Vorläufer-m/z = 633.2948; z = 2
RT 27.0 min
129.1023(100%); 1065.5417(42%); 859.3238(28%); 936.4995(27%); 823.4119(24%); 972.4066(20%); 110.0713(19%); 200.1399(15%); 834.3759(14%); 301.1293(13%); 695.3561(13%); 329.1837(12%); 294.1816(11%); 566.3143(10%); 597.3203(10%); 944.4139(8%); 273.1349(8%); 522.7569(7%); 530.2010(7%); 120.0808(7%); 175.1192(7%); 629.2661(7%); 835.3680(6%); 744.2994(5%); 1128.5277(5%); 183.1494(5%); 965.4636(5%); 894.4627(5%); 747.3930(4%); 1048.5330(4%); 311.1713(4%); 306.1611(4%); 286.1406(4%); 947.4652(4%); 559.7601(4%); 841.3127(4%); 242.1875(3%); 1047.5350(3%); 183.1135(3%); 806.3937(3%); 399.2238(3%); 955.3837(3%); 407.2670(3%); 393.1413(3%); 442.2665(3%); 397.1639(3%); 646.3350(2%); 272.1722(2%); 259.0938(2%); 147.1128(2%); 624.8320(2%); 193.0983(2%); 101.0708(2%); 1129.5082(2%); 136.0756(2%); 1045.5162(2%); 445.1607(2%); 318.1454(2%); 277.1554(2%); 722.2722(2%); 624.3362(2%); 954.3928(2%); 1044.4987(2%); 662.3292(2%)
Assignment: HYNDVDDLKF
Match confidence: 99%
Formula: C57H80N14O19 | Calculated monoisotopic mass: 1264.5724 Da | Precursor error: +2.1 ppm | Explained intensity: 34% | Backbone bonds with an ion: 7 of 9 | Species: Cellulophaga lytica | Measured neutral mass: 1264.575 Da | Order taken from the database: N3-D4, K9-F10
Marked peaks: 859.3238 b7, 972.4066 b8, 110.0713 imm. H, 834.3759 y7-NH3, 301.1293 b2, 294.1816 y2, 944.4139 a8, 273.1349 a2, 530.2010 b4, 120.0808 imm. F, 629.2661 b5, 744.2994 b6, 1128.5277 y9, 965.4636 y8, 947.4652 y8-H2O, 841.3127 b7-H2O, 955.3837 b8-NH3, 407.2670 y3, 393.1413 internal YND, 397.1639 b3-H2O, 136.0756 imm. Y, 445.1607 internal DVDD, 277.1554 y2-NH3, 954.3928 b8-H2O

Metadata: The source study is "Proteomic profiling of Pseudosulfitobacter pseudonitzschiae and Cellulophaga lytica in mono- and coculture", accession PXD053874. Species in the dataset: Cellulophaga lytica and Pseudosulfitobacter pseudonitzschiae. Sample details: material: cells from agar colonies; medium: RMAR agar (1.2% agar). Digestion of the proteins employed trypsin. Tandem mass spectra were obtained on Orbitrap Exploris 480 by means of HCD fragmentation.